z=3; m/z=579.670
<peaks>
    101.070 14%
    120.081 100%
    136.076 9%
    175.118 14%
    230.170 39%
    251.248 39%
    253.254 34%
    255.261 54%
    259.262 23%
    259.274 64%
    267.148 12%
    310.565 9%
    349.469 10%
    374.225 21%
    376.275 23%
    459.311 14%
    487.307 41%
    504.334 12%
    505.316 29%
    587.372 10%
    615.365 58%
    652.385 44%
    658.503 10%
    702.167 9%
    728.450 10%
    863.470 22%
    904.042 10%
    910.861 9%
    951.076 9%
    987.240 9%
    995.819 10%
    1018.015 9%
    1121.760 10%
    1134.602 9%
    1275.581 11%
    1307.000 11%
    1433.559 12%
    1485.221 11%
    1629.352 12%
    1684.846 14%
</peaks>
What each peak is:
101.070  immonium Q
120.081  immonium F
230.170  cleaved tag
374.225  b2
376.275  y1
459.311  a3
487.307  b3
505.316  y2
587.372  a4
615.365  b4
652.385  y3
728.450  b5
Top hit: (tmt)-GSIQLNSGVFEK(tmt)
Estimated confidence: very high, 99%
Calculated monoisotopic mass: 1735.9874 Da
Explained intensity: 46%
Taxon: Mytilus galloprovincialis
Observed mass: 1735.988 Da
Order taken from the database: G1-S2, N6-V9

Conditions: Organism(s): Mytilus galloprovincialis. Mediterranean mussels were challenged with waterborne Vibrio splendidus for 24 hours and hemolymph proteomes were compared with unchallenged controls. Hemocytes and serum were analysed separately, each as a TMT 10-plex of 5 control and 5 infected pools, fractionated into 8 high-pH fractions. Protease used: trypsin. These spectra were measured on LTQ Orbitrap Elite.